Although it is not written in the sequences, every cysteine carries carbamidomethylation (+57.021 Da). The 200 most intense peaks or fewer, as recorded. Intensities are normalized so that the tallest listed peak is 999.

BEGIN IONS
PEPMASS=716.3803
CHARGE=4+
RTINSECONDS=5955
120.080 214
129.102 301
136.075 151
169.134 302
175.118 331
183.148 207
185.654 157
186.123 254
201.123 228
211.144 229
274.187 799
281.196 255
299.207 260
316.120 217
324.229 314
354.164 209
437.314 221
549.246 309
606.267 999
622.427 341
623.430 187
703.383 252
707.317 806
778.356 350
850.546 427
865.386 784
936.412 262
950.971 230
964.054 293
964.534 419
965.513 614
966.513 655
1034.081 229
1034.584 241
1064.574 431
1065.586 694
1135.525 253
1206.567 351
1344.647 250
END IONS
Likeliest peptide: GKLPLLLDLDNTLLHAQAASATGCDVR
Confidence: 0.90
Error: -5.2 ppm | Explained intensity: 64% | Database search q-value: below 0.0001 | From protein: protein-serine/threonine phosphatase (TGME49_269700, S8GIR0) | Position in protein: 737-763 | Protein's organism: Toxoplasma gondii | Residues whose order the peaks leave open: G1-K2, P4-L6, L7-D8, L9-H15, Q17-A18, C24-D25
Peak assignments: y1+ +R at 175.118; y2+ +V at 274.187; y4+ +CD at 549.246; y5+ +G at 606.267; y6+ +T at 707.317; y6++ at 354.164; y7+ +A at 778.356; y8+ +S at 865.386; y9+ +A at 936.412; y11+ +QA at 1135.525; y12+ +A at 1206.567; b2+ +GK at 186.123; b3+ +L at 299.207; b6+ +PLL at 622.427; b8+ +LD at 850.546; b18++ at 964.054; b3-H2O+ at 281.196; b20-H2O++ at 1034.081; int LP-CO at 183.148; int LP at 211.144; int LPL at 324.229; int LPLL at 437.314; b6+ iso1 at 623.430; b20-H2O++ iso1 at 1034.584

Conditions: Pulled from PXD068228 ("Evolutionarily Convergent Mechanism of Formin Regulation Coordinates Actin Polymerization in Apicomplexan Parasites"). The sample was prepared from Toxoplasma gondii ME49. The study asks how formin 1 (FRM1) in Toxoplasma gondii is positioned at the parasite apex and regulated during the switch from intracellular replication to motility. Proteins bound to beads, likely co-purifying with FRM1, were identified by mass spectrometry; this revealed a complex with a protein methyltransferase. Sample conditions: strain: ME49; extract: in-gel tryptic digest. Enzyme: trypsin. Acquisition instrument: Orbitrap Eclipse.